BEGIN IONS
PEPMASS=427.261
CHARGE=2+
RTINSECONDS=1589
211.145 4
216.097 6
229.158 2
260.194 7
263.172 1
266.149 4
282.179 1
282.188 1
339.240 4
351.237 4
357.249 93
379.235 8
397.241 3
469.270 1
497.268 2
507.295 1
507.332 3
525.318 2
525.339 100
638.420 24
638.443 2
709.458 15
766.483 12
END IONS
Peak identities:
- y2, 260.194
- y3, 357.249
- y5, 525.339
- y5(2+), 263.172
- y6, 638.420
- y7, 709.458
- y8, 766.483
- b3, 216.097
- b6, 497.268
- y3-H2O, 339.240
- LP internal, 211.145
- PAP internal, 266.149
- ALP internal, 282.179
- LPAP internal, 379.235
Match: SGALPAPLK - 99%
Formula: C39H68N10O11
Calculated monoisotopic mass: 852.5069 Da
Explained intensity: 94%
Source protein: Protein translocase subunit SecD (secD, A0A0H3C9Q4)
Protein's organism: Caulobacter vibrioides
Neutral mass: 852.507 Da
Order not fixed by the main ion series: P5-A6, L8-K9

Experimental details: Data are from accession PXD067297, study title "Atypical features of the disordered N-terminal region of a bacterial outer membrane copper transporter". The origin of the sample is Caulobacter vibrioides NA1000. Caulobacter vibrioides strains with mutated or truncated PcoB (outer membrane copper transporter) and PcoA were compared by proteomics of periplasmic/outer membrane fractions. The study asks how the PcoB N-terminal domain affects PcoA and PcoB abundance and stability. Sample details: strain: NA1000; medium: PYE. Protease: trypsin. Spectra were acquired on timsTOF Pro.